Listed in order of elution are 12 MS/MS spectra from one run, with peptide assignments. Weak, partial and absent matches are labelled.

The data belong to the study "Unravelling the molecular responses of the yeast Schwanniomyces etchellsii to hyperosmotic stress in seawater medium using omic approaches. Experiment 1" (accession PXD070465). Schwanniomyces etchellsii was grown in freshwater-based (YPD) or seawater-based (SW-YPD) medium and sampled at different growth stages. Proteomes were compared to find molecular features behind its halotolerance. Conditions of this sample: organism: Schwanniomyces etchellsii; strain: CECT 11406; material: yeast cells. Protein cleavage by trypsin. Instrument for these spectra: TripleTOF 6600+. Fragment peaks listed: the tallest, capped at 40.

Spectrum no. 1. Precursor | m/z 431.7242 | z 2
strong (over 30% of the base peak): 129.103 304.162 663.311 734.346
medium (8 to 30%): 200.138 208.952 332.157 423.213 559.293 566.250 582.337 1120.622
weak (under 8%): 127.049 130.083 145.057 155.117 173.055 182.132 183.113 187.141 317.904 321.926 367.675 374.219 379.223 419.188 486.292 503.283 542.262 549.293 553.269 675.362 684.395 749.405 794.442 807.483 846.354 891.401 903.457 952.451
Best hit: KAPFDER
Match probability: 99%
Other candidates: none close
Mods: none | Monoisotopic mass: 861.4345 Da | Cleavages seen: 5 of 6
Peaks accounted for:
| m/z | ion |
|---|---|
| 182.132 | b2-H2O |
| 183.113 | b2-NH3 |
| 200.138 | b2 |
| 304.162 | y2 |
| 332.157 | y5^2 |
| 367.675 | y6^2 |
| 419.188 | y3 |
| 423.213 | p-NH3^2 |
| 542.262 | b5-NH3 |
| 559.293 | b5 |
| 566.250 | y4 |
| 663.311 | y5 |
| 734.346 | y6 |

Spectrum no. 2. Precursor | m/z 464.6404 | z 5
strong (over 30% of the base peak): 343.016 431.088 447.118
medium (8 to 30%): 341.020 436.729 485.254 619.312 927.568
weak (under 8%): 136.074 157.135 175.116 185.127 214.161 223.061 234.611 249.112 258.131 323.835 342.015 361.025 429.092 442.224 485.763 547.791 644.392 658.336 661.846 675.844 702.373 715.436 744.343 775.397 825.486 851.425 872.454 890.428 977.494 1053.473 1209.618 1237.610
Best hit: LAEWKHPDPYIPPC[Carbamidomethyl]RPGGTK
Match probability: 90%
Other candidates: none close
Mods: carbamidomethylation on C14 | Monoisotopic mass: 2318.1630 Da | Cleavages seen: 6 of 19
Peaks accounted for:
| m/z | ion |
|---|---|
| 136.074 | imm. Y |
| 157.135 | a2 |
| 185.127 | b2 |
| 323.835 | y9^3 |
| 436.729 | y8^2 |
| 442.224 | y5-NH3 |
| 485.254 | y9^2 |
| 619.312 | b10^2 |
| 675.844 | b11^2 |
| 775.397 | y7 |
| 872.454 | y8 |
| 977.494 | b8 |
| 1209.618 | a10 |
| 1237.610 | b10 |

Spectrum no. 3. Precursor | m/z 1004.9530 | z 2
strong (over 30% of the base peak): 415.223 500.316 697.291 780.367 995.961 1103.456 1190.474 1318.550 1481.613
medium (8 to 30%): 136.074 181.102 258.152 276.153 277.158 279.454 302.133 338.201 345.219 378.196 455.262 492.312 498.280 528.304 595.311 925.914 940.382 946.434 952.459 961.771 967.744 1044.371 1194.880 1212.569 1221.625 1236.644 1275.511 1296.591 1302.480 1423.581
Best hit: LTAELYQSYDQEEYEK
Match probability: 99%
Other candidates: none close
Mods: none | Monoisotopic mass: 2007.8949 Da | Cleavages seen: 8 of 15
Peaks accounted for:
| m/z | ion |
|---|---|
| 136.074 | imm. Y |
| 276.153 | y2 |
| 302.133 | int TAE |
| 415.223 | b4 |
| 528.304 | b5 |
| 697.291 | y5 |
| 940.382 | y7 |
| 995.961 | p-H2O^2 |
| 1103.456 | y8 |
| 1190.474 | y9 |
| 1318.550 | y10 |
| 1481.613 | y11 |

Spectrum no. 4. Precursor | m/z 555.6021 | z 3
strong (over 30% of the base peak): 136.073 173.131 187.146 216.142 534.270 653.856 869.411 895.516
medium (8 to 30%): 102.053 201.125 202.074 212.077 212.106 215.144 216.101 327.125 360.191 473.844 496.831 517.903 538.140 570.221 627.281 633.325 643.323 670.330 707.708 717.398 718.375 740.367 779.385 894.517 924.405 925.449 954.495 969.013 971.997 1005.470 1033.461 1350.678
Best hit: ISGGYYVEYVSSANR
Match probability: 90%
Other candidates: none close
Mods: none | Monoisotopic mass: 1663.7842 Da | Cleavages seen: 5 of 14
Peaks accounted for:
| m/z | ion |
|---|---|
| 136.073 | imm. Y |
| 173.131 | a2 |
| 201.125 | b2 |
| 534.270 | y5 |
| 633.325 | y6 |
| 740.367 | b7 |
| 779.385 | y7-NH3 |
| 869.411 | b8 |
| 925.449 | y8 |

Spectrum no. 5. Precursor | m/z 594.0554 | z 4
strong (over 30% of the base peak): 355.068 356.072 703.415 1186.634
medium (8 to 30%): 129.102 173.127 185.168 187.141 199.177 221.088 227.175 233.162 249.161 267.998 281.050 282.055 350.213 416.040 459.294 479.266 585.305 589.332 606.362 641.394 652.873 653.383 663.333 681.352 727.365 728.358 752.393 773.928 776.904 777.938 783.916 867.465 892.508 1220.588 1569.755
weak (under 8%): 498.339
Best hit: IVHETTFQTHNFNTPFQLAK
Match probability: 90%
Other candidates: none close
Mods: none | Monoisotopic mass: 2372.1913 Da | Cleavages seen: 8 of 19
Peaks accounted for:
| m/z | ion |
|---|---|
| 129.102 | y1-H2O |
| 185.168 | a2 |
| 350.213 | b3 |
| 459.294 | y4 |
| 479.266 | b4 |
| 589.332 | y5-NH3 |
| 606.362 | y5 |
| 681.352 | b6 |
| 703.415 | y6 |
| 728.358 | b12^2 |
| 1569.755 | b13 |

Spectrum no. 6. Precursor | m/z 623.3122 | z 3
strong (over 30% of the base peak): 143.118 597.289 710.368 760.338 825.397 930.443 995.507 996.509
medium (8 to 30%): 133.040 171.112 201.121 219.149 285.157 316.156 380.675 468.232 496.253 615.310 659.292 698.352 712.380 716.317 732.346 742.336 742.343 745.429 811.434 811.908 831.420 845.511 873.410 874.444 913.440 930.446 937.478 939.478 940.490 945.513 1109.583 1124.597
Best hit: C[Carbamidomethyl]DRNITLGIDLESFSK
Match probability: 90%
Other candidates: none close
Mods: carbamidomethylation on C1 | Monoisotopic mass: 1866.9146 Da | Cleavages seen: 7 of 15
Peaks accounted for:
| m/z | ion |
|---|---|
| 133.040 | a1 |
| 380.675 | b6^2 |
| 597.289 | y5 |
| 659.292 | b5 |
| 710.368 | y6 |
| 732.346 | a6 |
| 742.336 | b6-H2O |
| 760.338 | b6 |
| 825.397 | y7 |
| 873.410 | b7 |
| 930.446 | b8 |
| 995.507 | y9 |

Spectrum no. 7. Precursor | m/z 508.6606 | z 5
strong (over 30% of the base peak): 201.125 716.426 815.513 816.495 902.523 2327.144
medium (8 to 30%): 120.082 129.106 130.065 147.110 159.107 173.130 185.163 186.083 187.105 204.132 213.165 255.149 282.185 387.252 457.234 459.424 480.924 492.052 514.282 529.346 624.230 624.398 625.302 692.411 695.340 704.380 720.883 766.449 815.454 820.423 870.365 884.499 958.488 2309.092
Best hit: VLPGQENDFVKGDWIHVNWTGK
Match probability: 90%
Other candidates: none close
Mods: none | Monoisotopic mass: 2538.2656 Da | Cleavages seen: 4 of 21
Peaks accounted for:
| m/z | ion |
|---|---|
| 120.082 | imm. F |
| 185.163 | a2 |
| 187.105 | y2-NH3 |
| 213.165 | b2 |
| 480.924 | y12^3 |
| 704.380 | y6 |
| 720.883 | y12^2 |
| 958.488 | y16^2 |
| 2327.144 | y20 |

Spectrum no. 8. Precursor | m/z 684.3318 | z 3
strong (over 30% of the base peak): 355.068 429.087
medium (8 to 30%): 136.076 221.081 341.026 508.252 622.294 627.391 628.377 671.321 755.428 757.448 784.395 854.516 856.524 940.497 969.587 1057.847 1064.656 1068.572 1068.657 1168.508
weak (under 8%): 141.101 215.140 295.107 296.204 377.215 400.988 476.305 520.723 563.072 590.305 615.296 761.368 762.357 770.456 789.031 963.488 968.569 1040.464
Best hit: TLLM[Oxidation]GGAC[Carbamidomethyl]YGAGVLYMTTR
Match probability: 99%
Other candidates: none close
Mods: oxidation on M4 and carbamidomethylation on C8 | Monoisotopic mass: 2049.9686 Da | Cleavages seen: 9 of 18
Peaks accounted for:
| m/z | ion |
|---|---|
| 136.076 | imm. Y |
| 215.140 | b2 |
| 377.215 | y3 |
| 508.252 | y4 |
| 671.321 | y5 |
| 784.395 | y6 |
| 940.497 | y8 |
| 1040.464 | b10 |
| 1068.572 | y10 |
| 1168.508 | b12 |

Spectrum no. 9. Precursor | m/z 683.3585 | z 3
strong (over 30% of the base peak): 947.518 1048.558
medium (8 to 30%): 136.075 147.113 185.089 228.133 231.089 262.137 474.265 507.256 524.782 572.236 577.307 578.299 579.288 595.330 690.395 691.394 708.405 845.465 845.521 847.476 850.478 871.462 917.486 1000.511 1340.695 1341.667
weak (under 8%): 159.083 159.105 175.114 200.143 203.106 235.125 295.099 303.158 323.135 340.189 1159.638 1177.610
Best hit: QGPGALAIYETPSFQLLDK
Match probability: 90%
Other candidates: none close
Mods: none | Monoisotopic mass: 2047.0626 Da | Cleavages seen: 8 of 18
Peaks accounted for:
| m/z | ion |
|---|---|
| 136.075 | imm. Y |
| 147.113 | y1 |
| 262.137 | y2 |
| 323.135 | b4-NH3 |
| 474.265 | y8^2 |
| 507.256 | b6-NH3 |
| 524.782 | y9^2 |
| 577.307 | b7-H2O |
| 578.299 | b7-NH3 |
| 595.330 | b7 |
| 690.395 | b8-H2O |
| 708.405 | b8 |
| 850.478 | y7 |
| 871.462 | b9 |
| 947.518 | y8 |
| 1000.511 | b10 |
| 1048.558 | y9 |
| 1177.610 | y10 |
| 1340.695 | y11 |

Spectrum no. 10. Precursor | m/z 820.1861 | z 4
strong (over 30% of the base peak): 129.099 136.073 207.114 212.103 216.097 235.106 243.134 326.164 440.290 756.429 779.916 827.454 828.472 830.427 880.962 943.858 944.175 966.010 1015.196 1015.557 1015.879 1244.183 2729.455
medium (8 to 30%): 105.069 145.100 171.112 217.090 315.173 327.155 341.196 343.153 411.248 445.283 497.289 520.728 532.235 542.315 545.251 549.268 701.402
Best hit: AYSQVLELTDKVGITTLDINDELRENLSK
Match probability: 90%
Other candidates: none close
Mods: none | Monoisotopic mass: 3276.7089 Da | Cleavages seen: 8 of 28
Peaks accounted for:
| m/z | ion |
|---|---|
| 136.073 | imm. Y |
| 171.112 | int GI |
| 207.114 | a2 |
| 216.097 | int SQ |
| 235.106 | b2 |
| 243.134 | int LE |
| 532.235 | b5-NH3 |
| 549.268 | b5 |
| 779.916 | y13^2 |
| 830.427 | y14^2 |
| 880.962 | y15^2 |
| 966.010 | y17^2 |
| 1015.196 | y27^3 |
| 1015.557 | y18^2 |
| 1244.183 | y22^2 |
| 2729.455 | y24 |

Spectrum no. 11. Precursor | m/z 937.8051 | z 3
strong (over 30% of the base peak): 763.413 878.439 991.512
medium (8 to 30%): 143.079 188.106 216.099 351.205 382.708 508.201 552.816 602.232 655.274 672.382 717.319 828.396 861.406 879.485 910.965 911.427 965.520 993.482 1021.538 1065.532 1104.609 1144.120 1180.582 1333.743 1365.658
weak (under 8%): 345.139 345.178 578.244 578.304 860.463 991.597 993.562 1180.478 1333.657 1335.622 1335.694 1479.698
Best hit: NTEYFKPIWGELDNLLDPSTFVGR
Match probability: 90%
Other candidates: none close
Mods: none | Monoisotopic mass: 2810.3915 Da | Cleavages seen: 10 of 23
Peaks accounted for:
| m/z | ion |
|---|---|
| 188.106 | a2 |
| 216.099 | b2 |
| 345.139 | b3 |
| 508.201 | b4 |
| 552.816 | y10^2 |
| 655.274 | b5 |
| 763.413 | y7 |
| 861.406 | y8-NH3 |
| 878.439 | y8 |
| 991.512 | y9 |
| 1104.609 | y10 |
| 1333.657 | y12 |
| 1365.658 | b11 |

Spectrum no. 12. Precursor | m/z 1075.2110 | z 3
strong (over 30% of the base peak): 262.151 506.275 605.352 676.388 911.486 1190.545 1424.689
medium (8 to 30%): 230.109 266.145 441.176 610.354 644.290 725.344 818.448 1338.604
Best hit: VTTVSNILTGDEQVLTQSFDQEAAAVLMSR
Match probability: 60%
Other candidates: none close
Peaks accounted for:
| m/z | ion |
|---|---|
| 262.151 | y2 |
| 506.275 | y4 |
| 605.352 | y5 |
| 676.388 | y6 |
| 818.448 | y8 |
| 1424.689 | y13 |